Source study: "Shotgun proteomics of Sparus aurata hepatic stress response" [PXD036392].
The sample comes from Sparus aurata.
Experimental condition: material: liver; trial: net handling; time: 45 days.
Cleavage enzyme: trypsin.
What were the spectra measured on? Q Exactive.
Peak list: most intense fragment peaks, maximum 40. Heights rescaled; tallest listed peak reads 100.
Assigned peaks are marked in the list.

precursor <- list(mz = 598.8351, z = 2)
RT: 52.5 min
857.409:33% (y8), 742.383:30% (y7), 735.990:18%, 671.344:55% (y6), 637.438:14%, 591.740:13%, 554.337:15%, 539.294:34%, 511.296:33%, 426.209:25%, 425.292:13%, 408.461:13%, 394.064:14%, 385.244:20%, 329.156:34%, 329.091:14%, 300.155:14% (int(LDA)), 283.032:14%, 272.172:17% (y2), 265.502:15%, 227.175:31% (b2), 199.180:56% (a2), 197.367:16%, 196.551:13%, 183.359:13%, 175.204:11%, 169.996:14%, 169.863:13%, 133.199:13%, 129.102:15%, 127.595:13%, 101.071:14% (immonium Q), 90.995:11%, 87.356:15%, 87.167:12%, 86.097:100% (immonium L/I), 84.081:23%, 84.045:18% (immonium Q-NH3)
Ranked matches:
1. LILDAPSSQPR [99%]
Calculated monoisotopic mass: 1195.6561 Da
Mass error: -0.4 ppm
Explained intensity: 44%
From protein: Plexin b2a, tandem duplicate 1 (PLXNB2, A0A671Y1Q8)
Location: 1176-1186
Observed mass: 1195.656 Da
Stretches of unproven order: P6-Q9, P10-R11